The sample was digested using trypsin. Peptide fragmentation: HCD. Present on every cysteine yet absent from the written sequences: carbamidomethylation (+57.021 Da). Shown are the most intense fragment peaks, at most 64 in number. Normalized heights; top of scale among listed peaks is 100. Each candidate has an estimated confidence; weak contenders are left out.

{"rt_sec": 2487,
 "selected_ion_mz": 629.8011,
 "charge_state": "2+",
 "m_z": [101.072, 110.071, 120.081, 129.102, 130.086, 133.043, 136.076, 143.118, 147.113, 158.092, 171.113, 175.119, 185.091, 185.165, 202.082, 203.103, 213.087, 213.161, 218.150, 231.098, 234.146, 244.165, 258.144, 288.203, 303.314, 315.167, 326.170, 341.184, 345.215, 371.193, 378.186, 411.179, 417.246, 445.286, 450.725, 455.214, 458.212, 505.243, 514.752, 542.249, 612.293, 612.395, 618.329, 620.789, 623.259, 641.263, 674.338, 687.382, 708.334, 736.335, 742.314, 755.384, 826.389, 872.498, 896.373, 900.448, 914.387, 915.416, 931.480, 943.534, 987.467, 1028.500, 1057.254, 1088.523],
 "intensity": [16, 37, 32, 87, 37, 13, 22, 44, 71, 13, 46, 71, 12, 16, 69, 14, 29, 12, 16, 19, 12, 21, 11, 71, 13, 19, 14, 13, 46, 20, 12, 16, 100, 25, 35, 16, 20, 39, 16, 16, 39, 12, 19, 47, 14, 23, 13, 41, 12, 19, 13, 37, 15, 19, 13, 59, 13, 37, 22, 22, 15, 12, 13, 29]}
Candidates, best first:
  ETLCHICPTK (very high)
Formula: C52H87N15O17S2
Calculated monoisotopic mass: 1257.5846 Da
Precursor error: +2.4 ppm
Explained intensity: 39%
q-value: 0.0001
Measured neutral mass: 1257.588 Da
Stretches of unproven order: E1-T2, P8-T9
Explained peaks:
110.071: imm(H)
129.102: y1-H2O
130.086: y1-NH3
133.043: imm(C(cam))
147.113: y1
203.103: a2
213.087: b2-H2O
231.098: b2
326.170: b3-H2O
345.215: y3
411.179: LCH internal
458.212: y7++
505.243: y4
514.752: y8++
618.329: y5
620.789: parent-H2O++
623.259: b5-H2O
641.263: b5
736.335: b6-H2O
755.384: y6
896.373: b7-H2O
914.387: b7
915.416: y7
1028.500: y8